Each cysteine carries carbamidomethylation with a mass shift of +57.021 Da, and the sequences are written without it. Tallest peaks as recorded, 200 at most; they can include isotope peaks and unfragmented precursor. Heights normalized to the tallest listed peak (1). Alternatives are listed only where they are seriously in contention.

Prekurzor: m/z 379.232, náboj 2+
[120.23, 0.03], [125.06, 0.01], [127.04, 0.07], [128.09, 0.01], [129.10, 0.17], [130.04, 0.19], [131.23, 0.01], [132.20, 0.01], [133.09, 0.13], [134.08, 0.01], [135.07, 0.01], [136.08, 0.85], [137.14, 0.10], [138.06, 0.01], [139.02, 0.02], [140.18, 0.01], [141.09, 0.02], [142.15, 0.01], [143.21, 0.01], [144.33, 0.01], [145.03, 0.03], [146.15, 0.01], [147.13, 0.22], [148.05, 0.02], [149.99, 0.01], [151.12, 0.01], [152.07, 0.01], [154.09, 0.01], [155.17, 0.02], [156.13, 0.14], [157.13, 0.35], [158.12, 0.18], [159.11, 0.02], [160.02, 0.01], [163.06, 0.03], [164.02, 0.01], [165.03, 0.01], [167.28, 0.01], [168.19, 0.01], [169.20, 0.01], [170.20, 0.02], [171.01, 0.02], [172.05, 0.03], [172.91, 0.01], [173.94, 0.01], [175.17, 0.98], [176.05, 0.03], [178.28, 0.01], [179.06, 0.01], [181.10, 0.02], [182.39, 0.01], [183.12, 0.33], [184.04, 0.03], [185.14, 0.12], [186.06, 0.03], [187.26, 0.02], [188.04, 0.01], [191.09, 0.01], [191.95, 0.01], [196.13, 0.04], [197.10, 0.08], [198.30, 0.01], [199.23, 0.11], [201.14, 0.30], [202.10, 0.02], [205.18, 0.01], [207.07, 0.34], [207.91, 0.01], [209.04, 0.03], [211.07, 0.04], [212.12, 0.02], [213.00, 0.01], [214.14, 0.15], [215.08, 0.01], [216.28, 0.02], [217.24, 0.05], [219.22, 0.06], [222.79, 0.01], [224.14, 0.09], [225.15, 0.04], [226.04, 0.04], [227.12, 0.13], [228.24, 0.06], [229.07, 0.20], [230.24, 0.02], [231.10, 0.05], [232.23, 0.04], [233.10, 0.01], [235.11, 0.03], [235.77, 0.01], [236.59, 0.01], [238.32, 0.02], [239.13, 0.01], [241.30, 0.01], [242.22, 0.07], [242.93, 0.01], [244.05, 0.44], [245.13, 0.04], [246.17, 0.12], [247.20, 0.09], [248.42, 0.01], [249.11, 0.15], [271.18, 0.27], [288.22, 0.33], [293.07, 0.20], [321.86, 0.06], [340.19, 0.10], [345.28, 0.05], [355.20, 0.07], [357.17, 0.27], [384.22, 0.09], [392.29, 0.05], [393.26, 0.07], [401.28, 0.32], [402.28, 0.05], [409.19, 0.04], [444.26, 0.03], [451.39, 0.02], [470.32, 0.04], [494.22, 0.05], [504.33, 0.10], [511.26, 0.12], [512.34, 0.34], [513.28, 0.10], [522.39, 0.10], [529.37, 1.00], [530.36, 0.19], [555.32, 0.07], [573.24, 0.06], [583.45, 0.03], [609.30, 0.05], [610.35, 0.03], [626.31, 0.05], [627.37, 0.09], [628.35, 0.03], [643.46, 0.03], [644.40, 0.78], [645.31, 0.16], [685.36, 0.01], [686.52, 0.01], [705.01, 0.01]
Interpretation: EVAGLLR, probability 0.80; or IDVAALR, probability 0.15
The evidence is split between these peptides.
Fragment assignments for the first candidate:
ion	m/z
y1-H2O	157.13
y1	175.17
a2	201.14
b2-H2O	211.07
b2	229.07
y2-NH3	271.18
y2	288.22
b4	357.17
y3-NH3	384.22
y3	401.28
y3 M+1	402.28
b5	470.32
y5	529.37
y5 M+1	530.36
b6	583.45

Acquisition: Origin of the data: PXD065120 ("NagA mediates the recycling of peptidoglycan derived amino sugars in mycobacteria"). The sample under study is from Mycolicibacterium smegmatis. Sample details: material: whole cells; medium: Middlebrook 7H9; time: mid-exponential phase (OD600 0.8); genotype: wild type. The protein sample was treated with trypsin for digestion. The instrument used was Orbitrap Fusion. Fragment masses are of low resolution, good to about 0.5 m/z.